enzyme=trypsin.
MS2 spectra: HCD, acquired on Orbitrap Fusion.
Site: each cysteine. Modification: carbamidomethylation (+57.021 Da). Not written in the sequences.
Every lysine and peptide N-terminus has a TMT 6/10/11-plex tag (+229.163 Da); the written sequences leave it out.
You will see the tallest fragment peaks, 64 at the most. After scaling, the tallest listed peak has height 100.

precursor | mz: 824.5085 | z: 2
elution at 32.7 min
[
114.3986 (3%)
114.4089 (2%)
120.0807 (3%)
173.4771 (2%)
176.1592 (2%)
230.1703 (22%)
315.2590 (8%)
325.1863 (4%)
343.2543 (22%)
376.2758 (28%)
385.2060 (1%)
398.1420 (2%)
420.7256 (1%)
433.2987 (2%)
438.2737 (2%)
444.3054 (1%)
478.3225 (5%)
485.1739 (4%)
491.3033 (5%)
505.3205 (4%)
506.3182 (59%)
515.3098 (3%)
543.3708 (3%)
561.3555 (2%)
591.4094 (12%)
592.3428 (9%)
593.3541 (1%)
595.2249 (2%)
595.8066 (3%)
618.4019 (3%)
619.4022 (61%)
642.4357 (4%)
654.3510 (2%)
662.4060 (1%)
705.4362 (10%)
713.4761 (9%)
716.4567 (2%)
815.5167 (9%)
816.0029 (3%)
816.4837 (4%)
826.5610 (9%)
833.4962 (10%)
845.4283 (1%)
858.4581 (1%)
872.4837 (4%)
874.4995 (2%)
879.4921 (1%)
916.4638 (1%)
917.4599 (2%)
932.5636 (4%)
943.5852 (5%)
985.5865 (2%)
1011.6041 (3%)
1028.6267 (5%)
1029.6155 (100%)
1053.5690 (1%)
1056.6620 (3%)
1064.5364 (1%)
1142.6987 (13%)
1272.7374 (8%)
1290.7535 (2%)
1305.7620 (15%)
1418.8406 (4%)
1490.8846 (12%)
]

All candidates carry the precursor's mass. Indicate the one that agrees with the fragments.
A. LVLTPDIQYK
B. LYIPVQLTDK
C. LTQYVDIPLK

LYIPVQLTDK, candidate B. A count of matched b and y ions gives 4 for A, 17 for B and 5 for C.

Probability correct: 99%
Peak assignments: {"230.1703": "whole tag", "315.2590": "a1", "325.1863": "internal-PVQ", "343.2543": "b1", "376.2758": "y1", "438.2737": "internal-IPVQ", "478.3225": "a2", "491.3033": "y2", "506.3182": "b2", "515.3098": "y7²⁺", "591.4094": "a3", "619.4022": "b3", "654.3510": "internal-PVQLTD", "705.4362": "y4", "716.4567": "b4", "815.5167": "b5", "816.0029": "parent-NH3²⁺", "833.4962": "y5", "932.5636": "y6", "943.5852": "b6", "1011.6041": "y7-H2O", "1029.6155": "y7", "1056.6620": "b7", "1142.6987": "y8", "1272.7374": "b9", "1305.7620": "y9"}